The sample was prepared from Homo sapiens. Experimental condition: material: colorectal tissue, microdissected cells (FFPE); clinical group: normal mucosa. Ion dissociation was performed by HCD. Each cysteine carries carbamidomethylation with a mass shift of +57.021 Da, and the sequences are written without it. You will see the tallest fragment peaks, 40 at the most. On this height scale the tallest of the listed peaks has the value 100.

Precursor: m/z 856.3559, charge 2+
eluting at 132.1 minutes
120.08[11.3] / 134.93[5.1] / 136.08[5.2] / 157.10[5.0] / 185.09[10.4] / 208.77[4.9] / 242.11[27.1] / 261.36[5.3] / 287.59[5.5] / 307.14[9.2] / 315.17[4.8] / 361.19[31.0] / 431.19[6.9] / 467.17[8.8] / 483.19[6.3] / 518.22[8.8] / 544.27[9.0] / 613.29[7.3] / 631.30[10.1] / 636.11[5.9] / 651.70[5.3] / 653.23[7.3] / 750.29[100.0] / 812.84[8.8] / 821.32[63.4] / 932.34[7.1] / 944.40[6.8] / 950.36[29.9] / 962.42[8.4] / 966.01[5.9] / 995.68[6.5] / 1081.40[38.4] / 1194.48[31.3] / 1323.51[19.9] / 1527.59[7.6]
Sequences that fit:
  SPGFELMEAPGECCK | almost certain, 99%
PTMs: only the fixed ones; Theoretical neutral mass: 1710.7052 Da; Explained intensity: 75%; Protein's organism: Homo sapiens; Neutral mass: 1710.697 Da
Assignments:
120.08: imm F
157.10: a2
185.09: b2
242.11: b3
307.14: y2
467.17: y3
518.22: b5
544.27: internal PGFEL
613.29: b6-H2O
631.30: b6
653.23: y5
750.29: y6
812.84: y14++
821.32: y7
932.34: y8-H2O
950.36: y8
962.42: b9
1081.40: y9
1194.48: y10